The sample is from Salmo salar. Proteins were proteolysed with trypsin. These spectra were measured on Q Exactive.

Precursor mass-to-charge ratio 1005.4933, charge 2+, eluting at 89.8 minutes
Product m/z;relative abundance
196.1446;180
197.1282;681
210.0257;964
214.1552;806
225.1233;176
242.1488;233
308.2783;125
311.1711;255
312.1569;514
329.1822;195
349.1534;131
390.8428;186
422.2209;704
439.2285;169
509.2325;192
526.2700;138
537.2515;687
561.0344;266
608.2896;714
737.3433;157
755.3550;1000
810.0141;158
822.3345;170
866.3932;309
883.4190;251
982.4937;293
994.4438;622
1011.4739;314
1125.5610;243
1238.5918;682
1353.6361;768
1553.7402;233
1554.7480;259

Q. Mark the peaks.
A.
  422.2209 y4
  537.2515 y5
  608.2896 y6
  755.3550 y7
  883.4190 y8
  1011.4739 y9
  1238.5918 y11
  1353.6361 y12
  1553.7402 y14
  242.1488 b2
  329.1822 b3
  737.3433 y7-18
  866.3932 y8-17
  994.4438 y9-17
  225.1233 b2-17
  311.1711 b3-18
  312.1569 b3-17
  439.2285 b4-18
  526.2700 b5-18
  982.4937 b9-17
  214.1552 a2
  1554.7480 y14 M+1

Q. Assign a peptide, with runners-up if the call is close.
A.
  QLSQSLDNLQQFADSTSK (confidence 99%)

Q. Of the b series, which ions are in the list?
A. b2 and b3.

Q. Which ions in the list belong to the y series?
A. y4, y5, y6, y7, y8, y9, y11, y12 and y14.

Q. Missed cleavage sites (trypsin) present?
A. No missed sites.